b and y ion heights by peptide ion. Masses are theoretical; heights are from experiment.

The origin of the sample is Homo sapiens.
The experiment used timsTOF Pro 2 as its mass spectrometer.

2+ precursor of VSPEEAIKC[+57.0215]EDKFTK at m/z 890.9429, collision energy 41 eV
854.462  1.000 "b8"
1168.603  0.705 "y9"
1143.535  0.623 "b10"
395.229  0.606 "y3"
1533.725  0.574 "b13"
1368.683  0.558 "y11"
1055.519  0.426 "y8"
1239.640  0.394 "y10"
542.246  0.361 "b5"
638.351  0.361 "y5"
523.324  0.344 "y4"
927.424  0.229 "y7"
726.367  0.197 "b7"
613.283  0.164 "b6"

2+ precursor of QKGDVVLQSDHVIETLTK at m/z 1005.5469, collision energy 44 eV
803.487  1.000 "y7"
940.546  1.000 "y8"
740.430  0.926 "b7"
1142.605  0.741 "y10"
528.278  0.543 "b5"
462.292  0.383 "y4"
591.335  0.271 "y5"
1383.748  0.259 "y12"
1696.912  0.247 "y15"
955.521  0.161 "b9"

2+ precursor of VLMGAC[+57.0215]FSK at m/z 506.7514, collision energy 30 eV
541.244  1.000 "y4"
669.302  0.619 "y6"
800.343  0.540 "y7"
913.427  0.540 "y8"
381.213  0.132 "y3"

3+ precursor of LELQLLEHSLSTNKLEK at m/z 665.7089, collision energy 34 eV
243.134  1.000 "b2"
803.944  0.682 "b14(2+)"
699.883  0.665 "y12(2+)"
876.996  0.445 "y15(2+)"
578.820  0.434 "y10(2+)"
643.341  0.416 "y11(2+)"
820.454  0.393 "y14(2+)"
631.377  0.335 "y5"
484.277  0.330 "b4"
941.518  0.324 "y16(2+)"
1019.573  0.306 "y9"
756.425  0.301 "y13(2+)"
510.290  0.283 "y9(2+)"
517.334  0.283 "y4"
819.457  0.283 "y7"
932.541  0.266 "y8"
1364.742  0.260 "b12"
1511.843  0.254 "y13"
597.361  0.231 "b5"
356.218  0.214 "b3"
732.425  0.197 "y6"
739.896  0.162 "b13(2+)"
276.155  0.156 "y2"
1156.632  0.156 "y10"
488.777  0.145 "b8(2+)"
682.875  0.121 "b12(2+)"
1285.675  0.121 "y11"
389.239  0.116 "y3"
1063.578  0.058 "b9"
1398.759  0.058 "y12"

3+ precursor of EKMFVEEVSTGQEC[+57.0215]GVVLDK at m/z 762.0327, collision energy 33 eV
646.811  1.000 "y12(2+)"
496.742  0.656 "b8(2+)"
573.361  0.600 "y5"
552.771  0.544 "y10(2+)"
1104.535  0.533 "y10"
1237.577  0.500 "b11"
992.476  0.489 "b8"
764.365  0.467 "b6"
630.382  0.400 "y6"
603.295  0.355 "y11(2+)"
919.455  0.355 "y8"
1079.508  0.300 "b9"
635.322  0.278 "b5"
790.413  0.244 "y7"
474.292  0.233 "y4"
1365.635  0.233 "b12"
619.292  0.144 "b11(2+)"
375.224  0.122 "y3"
1047.514  0.111 "y9"
1180.555  0.111 "b10"
1292.615  0.111 "y12"

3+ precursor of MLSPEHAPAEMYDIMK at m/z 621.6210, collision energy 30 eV
653.302  1.000 "y11(2+)"
766.355  0.659 "b7"
584.772  0.505 "y10(2+)"
929.411  0.406 "y7"
391.237  0.374 "y3"
800.368  0.335 "y6"
1168.538  0.313 "y10"
766.350  0.291 "y13(2+)"
866.408  0.275 "y15(2+)"
549.254  0.258 "y9(2+)"
809.866  0.236 "y14(2+)"
1472.618  0.220 "b13"
332.164  0.214 "b3"
1097.501  0.209 "y9"
669.328  0.187 "y5"
1000.448  0.159 "y8"
506.264  0.137 "y4"
348.163  0.060 "b6(2+)"
1063.488  0.060 "b10"
1305.597  0.055 "y11"